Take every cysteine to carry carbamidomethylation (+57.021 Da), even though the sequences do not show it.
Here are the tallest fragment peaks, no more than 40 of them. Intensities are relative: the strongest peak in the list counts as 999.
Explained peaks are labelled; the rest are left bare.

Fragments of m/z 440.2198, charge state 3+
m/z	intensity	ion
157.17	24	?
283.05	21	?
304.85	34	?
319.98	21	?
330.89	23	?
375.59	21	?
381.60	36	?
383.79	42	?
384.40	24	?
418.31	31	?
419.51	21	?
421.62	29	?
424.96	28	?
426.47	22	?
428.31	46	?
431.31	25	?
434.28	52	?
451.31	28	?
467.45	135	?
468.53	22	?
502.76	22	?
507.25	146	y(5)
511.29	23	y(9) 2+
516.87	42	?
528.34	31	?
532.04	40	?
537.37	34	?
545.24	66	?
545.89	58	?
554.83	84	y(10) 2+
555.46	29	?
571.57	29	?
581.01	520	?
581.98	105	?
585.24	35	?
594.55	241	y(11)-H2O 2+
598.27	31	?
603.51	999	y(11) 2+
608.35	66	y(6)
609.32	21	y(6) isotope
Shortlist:
- IPSHEFTGGM[Oxidation]VK	very strong, 99%
Mods: oxidation on M10
Calculated mass: 1317.6387 Da
Mass error: -0.9 ppm
Matched intensity: 48%
Cleavages seen: 5 of 11
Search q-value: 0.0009
Measured neutral mass: 1317.638 Da

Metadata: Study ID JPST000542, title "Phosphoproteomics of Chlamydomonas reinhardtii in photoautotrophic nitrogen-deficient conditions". Sample conditions: organism: Chlamydomonas reinhardtii; material: cells; genotype: wild type; medium: photoautotrophic, nitrogen-deficient, air with 5% CO2. The digest was prepared with trypsin. Instrument for these spectra: LTQ Orbitrap. Low-resolution MS/MS; allow 0.5 m/z on fragment masses.